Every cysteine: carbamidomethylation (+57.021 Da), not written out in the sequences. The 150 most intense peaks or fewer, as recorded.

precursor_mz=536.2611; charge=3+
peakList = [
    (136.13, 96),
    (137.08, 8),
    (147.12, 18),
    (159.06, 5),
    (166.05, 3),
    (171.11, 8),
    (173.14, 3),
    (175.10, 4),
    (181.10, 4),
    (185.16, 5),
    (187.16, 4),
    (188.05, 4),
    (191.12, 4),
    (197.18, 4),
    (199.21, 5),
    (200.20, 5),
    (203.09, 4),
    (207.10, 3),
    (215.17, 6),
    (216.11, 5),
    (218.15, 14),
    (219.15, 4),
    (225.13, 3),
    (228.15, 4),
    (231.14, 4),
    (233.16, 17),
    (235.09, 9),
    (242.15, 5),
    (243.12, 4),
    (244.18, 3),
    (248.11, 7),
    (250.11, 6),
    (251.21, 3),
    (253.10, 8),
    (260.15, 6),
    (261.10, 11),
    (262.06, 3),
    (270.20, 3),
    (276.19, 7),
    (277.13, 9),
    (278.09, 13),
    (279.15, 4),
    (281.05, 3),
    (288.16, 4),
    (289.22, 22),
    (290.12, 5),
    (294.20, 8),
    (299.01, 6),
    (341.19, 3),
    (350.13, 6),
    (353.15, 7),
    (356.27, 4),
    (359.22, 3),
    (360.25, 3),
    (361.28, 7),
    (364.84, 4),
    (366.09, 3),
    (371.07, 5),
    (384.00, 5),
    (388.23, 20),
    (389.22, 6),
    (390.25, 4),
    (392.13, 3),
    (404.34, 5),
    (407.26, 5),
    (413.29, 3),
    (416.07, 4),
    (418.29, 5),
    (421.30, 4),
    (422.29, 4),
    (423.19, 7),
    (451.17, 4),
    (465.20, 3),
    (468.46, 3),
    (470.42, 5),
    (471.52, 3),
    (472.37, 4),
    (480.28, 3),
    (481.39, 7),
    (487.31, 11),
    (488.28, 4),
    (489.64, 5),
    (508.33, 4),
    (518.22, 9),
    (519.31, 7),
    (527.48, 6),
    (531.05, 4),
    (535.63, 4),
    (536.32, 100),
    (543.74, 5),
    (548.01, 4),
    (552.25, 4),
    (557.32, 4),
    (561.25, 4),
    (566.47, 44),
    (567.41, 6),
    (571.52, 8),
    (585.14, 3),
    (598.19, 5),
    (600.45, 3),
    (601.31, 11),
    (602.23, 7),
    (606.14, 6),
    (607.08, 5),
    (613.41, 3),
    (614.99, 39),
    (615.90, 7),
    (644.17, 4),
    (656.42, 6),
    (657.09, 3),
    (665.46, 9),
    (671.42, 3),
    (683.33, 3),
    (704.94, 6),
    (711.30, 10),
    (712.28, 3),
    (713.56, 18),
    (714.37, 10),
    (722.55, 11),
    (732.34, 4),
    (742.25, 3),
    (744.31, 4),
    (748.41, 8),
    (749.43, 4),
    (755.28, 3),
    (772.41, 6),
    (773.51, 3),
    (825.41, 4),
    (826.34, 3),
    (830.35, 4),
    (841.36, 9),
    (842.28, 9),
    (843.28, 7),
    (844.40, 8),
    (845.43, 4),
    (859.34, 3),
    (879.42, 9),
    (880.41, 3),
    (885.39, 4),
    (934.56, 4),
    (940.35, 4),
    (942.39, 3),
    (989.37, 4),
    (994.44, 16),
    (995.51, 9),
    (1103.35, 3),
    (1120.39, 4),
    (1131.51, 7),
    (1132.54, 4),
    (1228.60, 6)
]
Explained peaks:
| m/z | ion |
|---|---|
| 147.12 | y1 +K |
| 218.15 | y2 +A |
| 289.22 | y3 +A |
| 388.23 | y4 +V |
| 487.31 | y5 +V |
| 601.31 | y6 +N |
| 748.41 | y7 +F |
| 879.42 | y8 +M |
| 994.44 | y9 +D |
| 1131.51 | y10 +H |
| 566.47 | y10++ |
| 1228.60 | y11 +P |
| 614.99 | y11++ |
| 665.46 | y12++ +T |
| 722.55 | y13++ +N |
| 278.09 | b2 +YN |
| 859.34 | b7 |
| 1120.39 | b9 +FN |
| 713.56 | y13-H2O++ |
| 261.10 | b2-NH3 |
| 711.30 | b6-NH3 |
| 841.36 | b7-H2O |
| 842.28 | b7-NH3 |
| 250.11 | a2 |
| 136.13 | immonium Y |
| 389.22 | y4 13C |
| 488.28 | y5 13C |
| 712.28 | b6-NH3 13C |
| 749.43 | y7 13C |
| 880.41 | y8 13C |
| 995.51 | y9 13C |
| 1132.54 | y10 13C |
Sequence: YNTPHDMFNVVAAK, firm
Mods: none
Chemical formula: C72H107N19O21S
Precursor error: +0.3 ppm
Explained intensity: 41%
Cleavages seen: 13 of 13
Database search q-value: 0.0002
From protein: Nebulin (NEB, P20929)
Residues: 1137-1150
Species: Homo sapiens
Precursor neutral mass: 1605.761 Da
Residues whose order the peaks leave open: none

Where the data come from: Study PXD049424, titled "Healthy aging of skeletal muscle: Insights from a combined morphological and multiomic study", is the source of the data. Derived from Homo sapiens. Cryosections lysed in SDS buffer with sonication, reduced (TCEP), alkylated (IAA), S-Trap trypsin digestion; nano-LC C18 120 min gradient, DIA acquisition on Orbitrap with iRT standards; MaxQuant library-based LFQ. The sample: material: skeletal muscle biopsy; clinical group: healthy (no neuromuscular disorder); extract: whole tissue protein lysate, tryptic digest. The digestion used trypsin. Fragment spectra were generated by HCD and measured on Orbitrap Fusion Lumos. Fragment masses are of low resolution, good to about 0.5 m/z.